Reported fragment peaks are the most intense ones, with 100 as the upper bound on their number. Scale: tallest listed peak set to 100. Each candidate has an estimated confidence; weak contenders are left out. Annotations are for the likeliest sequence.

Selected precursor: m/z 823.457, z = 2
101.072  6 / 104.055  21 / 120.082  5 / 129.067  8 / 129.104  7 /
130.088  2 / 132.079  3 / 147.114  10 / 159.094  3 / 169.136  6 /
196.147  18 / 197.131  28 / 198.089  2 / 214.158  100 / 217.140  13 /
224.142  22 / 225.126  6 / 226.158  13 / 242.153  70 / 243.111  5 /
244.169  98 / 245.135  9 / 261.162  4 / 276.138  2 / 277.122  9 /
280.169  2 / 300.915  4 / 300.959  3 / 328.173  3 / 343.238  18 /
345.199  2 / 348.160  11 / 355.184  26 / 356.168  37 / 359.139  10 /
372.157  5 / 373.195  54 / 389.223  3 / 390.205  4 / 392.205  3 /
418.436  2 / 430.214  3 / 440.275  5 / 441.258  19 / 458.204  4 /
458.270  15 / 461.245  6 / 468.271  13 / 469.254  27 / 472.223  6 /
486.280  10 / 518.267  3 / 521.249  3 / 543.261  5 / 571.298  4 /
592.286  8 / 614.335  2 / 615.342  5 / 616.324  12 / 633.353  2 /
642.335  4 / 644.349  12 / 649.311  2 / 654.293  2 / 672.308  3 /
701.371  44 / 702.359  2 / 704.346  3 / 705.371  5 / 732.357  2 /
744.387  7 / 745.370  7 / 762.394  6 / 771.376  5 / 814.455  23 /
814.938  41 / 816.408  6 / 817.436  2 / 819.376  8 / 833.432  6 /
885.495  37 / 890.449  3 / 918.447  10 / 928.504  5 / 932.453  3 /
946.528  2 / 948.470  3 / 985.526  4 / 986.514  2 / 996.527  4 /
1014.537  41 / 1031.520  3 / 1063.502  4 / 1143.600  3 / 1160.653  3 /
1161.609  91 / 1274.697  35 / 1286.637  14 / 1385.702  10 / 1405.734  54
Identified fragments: 147.114 y1 +K, 244.169 y2 +P, 343.238 y3 +V, 242.153 b2 +QI, 373.195 b3 +M, 486.280 b4 +I, 633.353 b5 +F, 762.394 b6 +E, 833.432 b7 +A, 129.104 y1-H2O, 130.088 y1-NH3, 226.158 y2-H2O, 996.527 y9-NH3, 1143.600 y10-NH3, 224.142 b2-H2O, 225.126 b2-NH3, 355.184 b3-H2O, 356.168 b3-NH3, 468.271 b4-H2O, 469.254 b4-NH3, 615.342 b5-H2O, 616.324 b5-NH3, 744.387 b6-H2O, 745.370 b6-NH3, 816.408 b7-NH3, 928.504 b8-H2O, 985.526 b9-H2O, 986.514 b9-NH3, 1286.637 b11-NH3, 1385.702 b12-NH3, 101.072 a1, 214.158 a2, 345.199 a3, 814.455 parent-H2O^2+, 814.938 parent-NH3^2+, 169.136 int. VP-CO, 197.131 int. VP, 217.140 int. IM-CO, 245.135 int. IM, 261.162 int. IF, 277.122 int. FE, 348.160 int. FEA, 390.205 int. IFE, 392.205 int. MIF, 461.245 int. IFEA, 521.249 int. MIFE, 104.055 M immonium, 120.082 F immonium, 159.094 W immonium
Ranking:
#1 QIMIFEALGWNVPK (secure, 99%)
PTMs: none | Molecular formula: C78H120N18O19S | Monoisotopic mass: 1644.8698 Da | Explained intensity: 60% | Bonds covered: 9 of 13 | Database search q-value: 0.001 | Species: Leuconostoc gasicomitatum | Precursor neutral mass: 1644.899 Da | Stretches of unproven order: Q1-I2, L8-N11

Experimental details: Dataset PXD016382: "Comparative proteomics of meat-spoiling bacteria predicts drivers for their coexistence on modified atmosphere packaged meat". Conditions of this sample: material: bacterial cells; medium: meat simulation medium; time: exponential growth phase. Digest: trypsin. Peptides were fragmented with HCD and the spectra were recorded on Q Exactive HF-X.